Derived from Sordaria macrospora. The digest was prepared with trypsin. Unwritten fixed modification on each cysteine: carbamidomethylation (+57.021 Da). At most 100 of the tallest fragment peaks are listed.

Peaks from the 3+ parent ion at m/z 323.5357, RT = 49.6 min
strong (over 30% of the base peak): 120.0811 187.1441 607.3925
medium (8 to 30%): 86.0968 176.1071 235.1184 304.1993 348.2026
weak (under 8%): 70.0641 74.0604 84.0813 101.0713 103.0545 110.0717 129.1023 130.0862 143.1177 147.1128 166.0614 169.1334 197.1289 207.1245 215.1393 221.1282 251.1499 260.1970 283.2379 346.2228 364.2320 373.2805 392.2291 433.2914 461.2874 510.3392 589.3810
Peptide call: FTIPHLLK
Confidence in the match: confident, 99%
Modifications: none | Elemental formula: C48H77N11O10 | Calculated monoisotopic mass: 967.5855 Da | Precursor error: -0.2 ppm | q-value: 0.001 | Protein: Trehalose-6-phosphate phosphatase (SMACR_07606, A0A8S9A197) | Location: 162-169 | Termini: one end was not made by the enzyme
Fragment annotation: 70.0641 is immonium P; 74.0604 is y1++; 84.0813 is immonium K-NH3; 86.0968 is immonium L/I; 110.0717 is immonium H; 120.0811 is immonium F; 129.1023 is y1-H2O; 130.0862 is y1-NH3; 147.1128 is y1; 187.1441 is y3++; 197.1289 is internal TI-H2O; 207.1245 is internal PH-CO; 215.1393 is internal TI; 221.1282 is a2; 235.1184 is internal PH; 251.1499 is internal HL; 260.1970 is y2; 304.1993 is y5++; 348.2026 is internal IPH; 364.2320 is internal HLL; 373.2805 is y3; 461.2874 is internal IPHL; 510.3392 is y4; 607.3925 is y5